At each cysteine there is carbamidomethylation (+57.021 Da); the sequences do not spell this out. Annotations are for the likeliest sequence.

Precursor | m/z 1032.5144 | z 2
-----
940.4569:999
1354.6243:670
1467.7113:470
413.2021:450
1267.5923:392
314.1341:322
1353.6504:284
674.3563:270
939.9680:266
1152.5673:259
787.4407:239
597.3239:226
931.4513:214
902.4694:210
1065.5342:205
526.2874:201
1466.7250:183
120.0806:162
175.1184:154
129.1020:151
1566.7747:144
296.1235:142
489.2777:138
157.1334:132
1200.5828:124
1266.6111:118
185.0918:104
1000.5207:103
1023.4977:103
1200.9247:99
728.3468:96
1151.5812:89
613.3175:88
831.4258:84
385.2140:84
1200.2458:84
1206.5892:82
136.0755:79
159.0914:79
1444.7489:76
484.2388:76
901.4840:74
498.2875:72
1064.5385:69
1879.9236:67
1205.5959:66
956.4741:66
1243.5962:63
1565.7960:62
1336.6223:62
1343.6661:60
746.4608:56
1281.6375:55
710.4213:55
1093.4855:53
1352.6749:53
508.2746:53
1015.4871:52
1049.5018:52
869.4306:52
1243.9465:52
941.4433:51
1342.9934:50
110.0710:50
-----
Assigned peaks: y1 at 175.1184 | y4 at 489.2777 | y6 at 674.3563 | y7 at 787.4407 | y8 at 902.4694 | y9 at 1065.5342 | y10 at 1152.5673 | y11 at 1267.5923 | y12 at 1354.6243 | y13 at 1467.7113 | y14 at 1566.7747 | y17 2+ at 940.4569 | b6 at 597.3239 | y12-H2O at 1336.6223 | y17-H2O 2+ at 931.4513 | a2 at 157.1334 | int PS at 185.0918 | int PSE-H2O at 296.1235 | int PSE at 314.1341 | int PSEV at 413.2021 | int PSEVL at 526.2874 | int PSEVLS at 613.3175 | Imm-Y at 136.0755
ID: AIPSEVLSN[+0.9840]SYN[+0.9840]LGQSQVR
Confidence in the match: 0.98
Elemental formula: C88H142N24O33
Monoisotopic mass: 2063.0171 Da
Bonds covered: 12 of 18
Order not fixed by the main ion series: A1-I2, P3-E5, G14-Q15, S16-V18

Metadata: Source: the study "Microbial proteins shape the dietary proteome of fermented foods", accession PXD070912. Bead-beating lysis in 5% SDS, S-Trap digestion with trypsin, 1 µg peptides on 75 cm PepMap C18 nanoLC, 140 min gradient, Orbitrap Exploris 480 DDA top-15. Recorded for this sample: material: tempeh; extract: SDS lysate, S-Trap tryptic peptides. Cleavage enzyme: trypsin. Which instrument and fragmentation? Orbitrap Exploris 480 and HCD.